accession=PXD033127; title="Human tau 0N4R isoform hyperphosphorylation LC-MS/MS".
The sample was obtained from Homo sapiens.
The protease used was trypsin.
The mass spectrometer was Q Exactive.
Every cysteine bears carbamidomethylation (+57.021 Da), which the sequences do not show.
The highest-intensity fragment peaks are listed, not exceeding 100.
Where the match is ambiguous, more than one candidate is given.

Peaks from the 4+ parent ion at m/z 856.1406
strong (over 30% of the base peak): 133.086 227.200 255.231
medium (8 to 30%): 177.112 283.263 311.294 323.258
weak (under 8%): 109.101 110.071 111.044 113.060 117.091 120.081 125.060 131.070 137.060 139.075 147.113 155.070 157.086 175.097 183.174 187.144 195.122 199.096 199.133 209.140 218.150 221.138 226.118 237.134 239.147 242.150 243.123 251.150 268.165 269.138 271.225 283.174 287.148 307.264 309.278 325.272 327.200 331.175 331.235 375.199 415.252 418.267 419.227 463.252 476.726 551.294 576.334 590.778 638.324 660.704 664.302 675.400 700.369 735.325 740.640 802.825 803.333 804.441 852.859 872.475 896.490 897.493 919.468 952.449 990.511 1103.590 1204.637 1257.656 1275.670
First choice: HLSNVSS[+79.9663]TGSIDM[+15.9949]VDS[+79.9663]PQLATLADEVSASLAK picked at isotope +2, probability 0.40; else HLSNVSST[+79.9663]GSIDM[+15.9949]VDS[+79.9663]PQLATLADEVSASLAK picked at isotope +2, probability 0.25; else HLSNVSSTGS[+79.9663]IDM[+15.9949]VDS[+79.9663]PQLATLADEVSASLAK picked at isotope +2, probability 0.15
Protein: Microtubule-associated protein tau (MAPT, P10636) | Position in protein: 724-755
Interpreted peaks (top candidate):
y10	990.51
y9	919.47
y12	1204.64
y6	576.33
b5	551.29
y13	1275.67
y7	675.40
y4	418.27
b12-H3PO4 2+	590.78
y1	147.11
b6	638.32
y2	218.15
b10-H3PO4	952.45
y8	804.44
H immonium	110.07
y11	1103.59
y3	331.24
b13-H3PO4 2+	664.30
y13-H2O	1257.66
b2	251.15
b10-H3PO4 2+	476.73